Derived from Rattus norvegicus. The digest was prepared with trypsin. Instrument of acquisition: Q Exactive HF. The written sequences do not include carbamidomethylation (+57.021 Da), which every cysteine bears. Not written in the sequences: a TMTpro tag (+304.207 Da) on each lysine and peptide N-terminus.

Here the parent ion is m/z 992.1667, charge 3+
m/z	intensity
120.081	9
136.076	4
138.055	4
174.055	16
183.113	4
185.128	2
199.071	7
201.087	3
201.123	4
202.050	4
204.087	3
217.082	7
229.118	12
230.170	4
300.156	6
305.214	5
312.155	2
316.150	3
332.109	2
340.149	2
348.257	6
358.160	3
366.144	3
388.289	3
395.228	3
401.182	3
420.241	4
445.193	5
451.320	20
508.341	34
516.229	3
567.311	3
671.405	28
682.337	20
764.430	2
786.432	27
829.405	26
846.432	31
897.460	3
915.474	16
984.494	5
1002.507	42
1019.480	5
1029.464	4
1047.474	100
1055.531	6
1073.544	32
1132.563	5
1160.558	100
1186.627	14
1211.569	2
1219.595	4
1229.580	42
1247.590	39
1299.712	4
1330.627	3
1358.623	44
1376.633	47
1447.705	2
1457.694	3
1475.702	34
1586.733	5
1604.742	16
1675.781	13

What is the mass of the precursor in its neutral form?
Computed: 2973.478 Da. Method: (m/z − 1.00728) × 3.

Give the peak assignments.
y1 +K	451.320
y2 +G	508.341
y3 +Y	671.405
y4 +D	786.432
y5 +E	915.474
y6 +S	1002.507
y7 +A	1073.544
y8 +L	1186.627
y9 +L	1299.712
b1 +D	420.241
b2 +F	567.311
b3 +D	682.337
b4 +F	829.405
b5 +W[+31.9898]	1047.474
b6 +L	1160.558
b7 +S	1247.590
b8 +E	1376.633
b9 +V	1475.702
b10 +E	1604.742
b11 +A	1675.781
y5-H2O	897.460
y6-H2O	984.494
y7-H2O	1055.531
b5-H2O	1029.464
b7-H2O	1229.580
b8-H2O	1358.623
b9-H2O	1457.694
b10-H2O	1586.733
a5	1019.480
a6	1132.563
a7	1219.595
a9	1447.705
int(LS-H2O)	183.113
int(AL)	185.128
int(SE-H2O)	199.071
int(EA)	201.087
int(LS)	201.123
int(SE)	217.082
int(EV)	229.118
int(VEA)	300.156
int(SEV)	316.150
int(SED)	332.109
int(EVE-H2O)	340.149
int(EVE)	358.160
int(FW[+31.9898])	366.144
int(SEVE)	445.193
imm. F	120.081
imm. Y	136.076
intact tag	305.214

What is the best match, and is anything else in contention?
- DFDFW[+31.9898]LSEVEALLASEDYGK (90%)

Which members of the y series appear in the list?
y1, y2, y3, y4, y5, y6, y7, y8 and y9.

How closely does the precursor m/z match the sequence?
+0.1 ppm, based on a calculated m/z of 992.1666.

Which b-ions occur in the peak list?
b1, b2, b3, b4, b5, b6, b7, b8, b9, b10 and b11.